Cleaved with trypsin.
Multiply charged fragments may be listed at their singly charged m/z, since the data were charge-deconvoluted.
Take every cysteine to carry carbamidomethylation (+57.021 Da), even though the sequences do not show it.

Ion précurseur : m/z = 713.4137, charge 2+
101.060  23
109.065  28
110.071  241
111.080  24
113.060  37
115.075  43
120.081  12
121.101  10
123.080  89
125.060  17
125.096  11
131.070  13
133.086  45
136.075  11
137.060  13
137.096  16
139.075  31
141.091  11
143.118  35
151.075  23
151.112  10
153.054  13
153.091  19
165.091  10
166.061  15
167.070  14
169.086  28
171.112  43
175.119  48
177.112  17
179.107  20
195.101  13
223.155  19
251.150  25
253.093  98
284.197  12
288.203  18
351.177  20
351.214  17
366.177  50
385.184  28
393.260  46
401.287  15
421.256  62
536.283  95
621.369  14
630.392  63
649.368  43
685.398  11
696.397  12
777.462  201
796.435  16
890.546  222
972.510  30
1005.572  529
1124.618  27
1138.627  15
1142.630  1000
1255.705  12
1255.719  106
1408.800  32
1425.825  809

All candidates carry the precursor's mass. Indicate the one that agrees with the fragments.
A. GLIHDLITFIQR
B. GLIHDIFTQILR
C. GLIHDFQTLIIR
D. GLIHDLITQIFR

B fits best.

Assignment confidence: 0.99
Fragment ions: 110.071 (H immonium), 120.081 (F immonium), 143.118 (a2), 171.112 (b2), 175.119 (y1), 223.155 (internal IH-CO), 251.150 (internal IH), 253.093 (internal HD), 284.197 (b3), 288.203 (y2), 366.177 (internal IHD), 393.260 (a4), 401.287 (y3), 421.256 (b4), 536.283 (b5), 621.369 (a6), 630.392 (y5), 649.368 (b6), 777.462 (y6), 796.435 (b7), 890.546 (y7), 1005.572 (y8), 1124.618 (y9-H2O), 1138.627 (b10), 1142.630 (y9), 1255.719 (y10), 1425.825 (precursor)